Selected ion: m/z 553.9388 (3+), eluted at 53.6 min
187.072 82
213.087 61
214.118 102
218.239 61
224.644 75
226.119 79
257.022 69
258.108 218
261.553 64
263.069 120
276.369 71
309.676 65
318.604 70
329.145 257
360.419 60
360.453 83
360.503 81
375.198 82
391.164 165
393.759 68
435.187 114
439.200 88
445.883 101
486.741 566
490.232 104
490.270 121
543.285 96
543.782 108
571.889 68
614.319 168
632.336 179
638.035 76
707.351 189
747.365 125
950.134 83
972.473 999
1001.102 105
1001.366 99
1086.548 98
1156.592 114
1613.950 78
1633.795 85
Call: VM[+15.9949]DAAALPQDKEAER
Estimated probability: 99%
Chemical formula: C68H114N20O26S; Mass error: +0.7 ppm; Share of listed intensity explained: 61%; Backbone bonds with an ion: 8 of 14; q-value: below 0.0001; Species: Chlorobaculum tepidum; Neutral mass: 1658.795 Da; Order taken from the database: V1-M2, D3-A4, P8-Q9, K11-E12, A13-R15
Fragment matches:
ion	m/z
y3	375.198
y5	632.336
y6	747.365
y8	972.473
y8²⁺	486.741
y9²⁺	543.285
y10	1156.592
y11²⁺	614.319
y13²⁺	707.351
int DA	187.072
int AAA	214.118
int PQ	226.119
int DAA	258.108
int M[+15.9949]D	263.069
int DAAA	329.145
y9²⁺ M+1	543.782

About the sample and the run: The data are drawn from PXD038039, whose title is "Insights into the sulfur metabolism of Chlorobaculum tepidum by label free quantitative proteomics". The sample was sourced from Chlorobaculum tepidum TLS. Conditions of this sample: material: whole cell lysate; time: 20 hours post incubation. The proteins underwent trypsin digestion. Fragmented using HCD.